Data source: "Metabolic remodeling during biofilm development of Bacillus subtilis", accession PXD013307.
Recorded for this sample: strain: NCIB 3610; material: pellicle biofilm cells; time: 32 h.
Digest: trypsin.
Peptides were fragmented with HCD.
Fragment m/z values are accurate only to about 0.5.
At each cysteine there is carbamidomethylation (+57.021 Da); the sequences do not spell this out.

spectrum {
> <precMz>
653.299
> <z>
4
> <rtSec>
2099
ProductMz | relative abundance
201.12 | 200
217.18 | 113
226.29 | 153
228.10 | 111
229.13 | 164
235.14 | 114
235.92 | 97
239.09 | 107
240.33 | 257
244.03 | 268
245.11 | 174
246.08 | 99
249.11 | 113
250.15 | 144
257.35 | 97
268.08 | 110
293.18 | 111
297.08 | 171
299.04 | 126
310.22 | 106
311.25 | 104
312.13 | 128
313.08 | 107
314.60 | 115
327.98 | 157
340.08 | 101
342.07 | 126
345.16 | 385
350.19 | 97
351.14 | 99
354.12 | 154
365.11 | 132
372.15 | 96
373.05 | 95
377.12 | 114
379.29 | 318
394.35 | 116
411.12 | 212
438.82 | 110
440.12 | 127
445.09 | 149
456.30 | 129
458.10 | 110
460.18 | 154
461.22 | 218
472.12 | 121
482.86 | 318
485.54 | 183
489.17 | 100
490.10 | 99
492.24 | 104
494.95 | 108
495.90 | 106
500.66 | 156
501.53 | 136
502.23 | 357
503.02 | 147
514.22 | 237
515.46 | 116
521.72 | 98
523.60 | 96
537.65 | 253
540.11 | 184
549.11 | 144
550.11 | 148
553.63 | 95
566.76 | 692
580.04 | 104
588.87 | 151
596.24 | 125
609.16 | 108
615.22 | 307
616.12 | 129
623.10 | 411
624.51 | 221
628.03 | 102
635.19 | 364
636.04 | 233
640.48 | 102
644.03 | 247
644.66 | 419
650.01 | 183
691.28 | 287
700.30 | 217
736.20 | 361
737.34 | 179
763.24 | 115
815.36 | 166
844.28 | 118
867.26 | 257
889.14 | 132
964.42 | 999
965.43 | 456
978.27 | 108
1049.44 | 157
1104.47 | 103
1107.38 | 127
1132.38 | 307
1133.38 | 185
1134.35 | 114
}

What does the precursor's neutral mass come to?
Applying (m/z − 1.00728) × 4 yields 2609.167 Da.

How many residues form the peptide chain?
22 residues in total.

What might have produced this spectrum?
RYGHNEMDEPSTTQPMLYDAVR
How sure: 99%

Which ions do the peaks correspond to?
b5++ = 314.60, y3 = 345.16, b3 = 377.12, b6++ = 379.29, y4 = 460.18, y8++ = 482.86, b8++ = 502.23, b4 = 514.22, b9++ = 566.76, b10++ = 615.22, y5 = 623.10, y12++ = 691.28, y6 = 736.20, y6 iso1 = 737.34, y8 = 964.42, y8 iso1 = 965.43, b9 = 1132.38

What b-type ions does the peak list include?
b3, b4, b5, b6, b8, b9 and b10.